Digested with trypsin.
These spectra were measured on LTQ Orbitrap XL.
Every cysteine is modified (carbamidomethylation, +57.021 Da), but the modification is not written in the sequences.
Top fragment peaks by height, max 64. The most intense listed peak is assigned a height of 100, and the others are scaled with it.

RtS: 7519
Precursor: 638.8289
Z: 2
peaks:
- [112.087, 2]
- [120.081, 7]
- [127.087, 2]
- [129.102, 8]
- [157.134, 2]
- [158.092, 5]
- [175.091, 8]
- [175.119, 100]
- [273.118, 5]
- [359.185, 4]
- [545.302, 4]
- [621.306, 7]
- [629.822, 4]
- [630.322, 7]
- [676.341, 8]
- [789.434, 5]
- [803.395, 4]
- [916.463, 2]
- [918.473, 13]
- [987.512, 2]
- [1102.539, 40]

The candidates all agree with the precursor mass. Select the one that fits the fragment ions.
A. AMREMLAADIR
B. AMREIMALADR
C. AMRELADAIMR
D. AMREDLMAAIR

B - AMREIMALADR. b and y ion matches: 7 for A, 10 for B, 6 for C and 5 for D.

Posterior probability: 99%
Peak annotations: immonium R-NH3 (112.087) | y1-NH3 (158.092) | a2 (175.091) | y1 (175.119) | y2-NH3 (273.118) | b3 (359.185) | y5 (545.302) | precursor-H2O 2+ (629.822) | precursor-NH3 2+ (630.322) | y6 (676.341) | y7 (789.434) | b7 (803.395) | b8 (916.463) | y8 (918.473) | b9 (987.512) | b10 (1102.539)